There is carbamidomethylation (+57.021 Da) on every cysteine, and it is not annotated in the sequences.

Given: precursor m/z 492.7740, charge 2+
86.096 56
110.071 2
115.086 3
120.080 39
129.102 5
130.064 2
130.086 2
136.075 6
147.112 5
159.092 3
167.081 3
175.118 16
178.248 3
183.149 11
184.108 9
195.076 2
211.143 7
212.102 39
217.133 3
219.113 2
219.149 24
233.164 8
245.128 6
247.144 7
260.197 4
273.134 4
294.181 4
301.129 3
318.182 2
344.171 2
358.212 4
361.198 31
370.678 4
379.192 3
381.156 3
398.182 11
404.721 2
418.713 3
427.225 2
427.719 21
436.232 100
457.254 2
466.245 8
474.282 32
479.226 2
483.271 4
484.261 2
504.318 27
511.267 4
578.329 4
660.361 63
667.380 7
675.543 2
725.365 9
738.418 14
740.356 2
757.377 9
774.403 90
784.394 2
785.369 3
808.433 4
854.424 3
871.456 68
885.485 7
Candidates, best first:
1. IPNWIWR [high]
Formula: C49H69N13O9
Precursor error: -0.7 ppm
Explained intensity: 71%
Backbone bonds with an ion: 6 of 6
Residues whose order the peaks leave open: none
Fragment assignments: 175.118 [y1 +R], 361.198 [y2 +W], 474.282 [y3 +I], 660.361 [y4 +W], 774.403 [y5 +N], 871.456 [y6 +P], 436.232 [y6^2], 211.143 [b2 +IP], 511.267 [b4 +NW], 344.171 [y2-NH3], 457.254 [y3-NH3], 757.377 [y5-NH3], 379.192 [y5-NH3^2], 854.424 [y6-NH3], 427.719 [y6-NH3^2], 183.149 [a2], 483.271 [a4], 484.261 [precursor-NH3^2], 184.108 [PN-CO internal], 212.102 [PN internal], 273.134 [NW-CO internal], 301.129 [NW internal], 398.182 [PNW internal], 86.096 [imm L/I], 159.092 [imm W]
Looks chimeric with: VFAYPFLK [z=2] - 147.112 [y1], 247.144 [b2], 260.197 [y2], 318.182 [b3], 504.318 [y4], 667.380 [y5], 725.365 [b6], 738.418 [y6], 885.485 [y7]

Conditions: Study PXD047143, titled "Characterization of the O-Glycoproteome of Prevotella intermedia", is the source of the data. In terms of species, the sample is from Prevotella intermedia ATCC 25611 = DSM 20706. The sample: strain: ATCC 25611. The peptides come from proteins digested with trypsin. Source instrument: Orbitrap Fusion Lumos.